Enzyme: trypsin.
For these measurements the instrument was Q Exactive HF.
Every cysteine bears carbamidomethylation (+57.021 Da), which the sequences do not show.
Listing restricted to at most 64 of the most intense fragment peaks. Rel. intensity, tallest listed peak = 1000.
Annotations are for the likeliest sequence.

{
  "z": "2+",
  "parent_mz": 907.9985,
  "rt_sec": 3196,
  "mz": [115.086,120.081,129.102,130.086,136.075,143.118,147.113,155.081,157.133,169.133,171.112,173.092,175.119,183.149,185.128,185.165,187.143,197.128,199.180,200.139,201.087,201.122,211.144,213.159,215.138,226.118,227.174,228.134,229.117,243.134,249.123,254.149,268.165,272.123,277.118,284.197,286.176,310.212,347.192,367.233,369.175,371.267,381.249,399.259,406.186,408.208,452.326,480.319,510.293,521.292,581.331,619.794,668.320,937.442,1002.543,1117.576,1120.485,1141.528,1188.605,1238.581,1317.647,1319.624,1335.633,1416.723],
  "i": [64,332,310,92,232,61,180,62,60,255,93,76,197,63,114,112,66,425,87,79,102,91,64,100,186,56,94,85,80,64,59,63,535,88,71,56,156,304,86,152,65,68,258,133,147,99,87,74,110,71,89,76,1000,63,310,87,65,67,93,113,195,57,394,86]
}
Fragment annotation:
b3-H2O 268.165
y1-H2O 129.102
y10 1002.543
b4-H2O 381.249
y13 1317.647
y1 147.113
b3 286.176
b4 399.259
y4 408.208
y12 1188.605
y1-NH3 130.086
int. AEA 272.123
y11 1117.576
y14 1416.723
b2 173.092
b5-H2O 480.319
y5 521.292
a4 371.267
int. PAEA 369.175
b2-H2O 155.081
Rank 1: ATLLVEADPAEALLSSSK
Posterior probability: 90%
Elemental formula: C79H135N19O29
Theoretical neutral mass: 1813.9673 Da
Matched intensity: 33%
Cleavages seen: 10 of 17
Order not fixed by the main ion series: A1-T2, P9-L13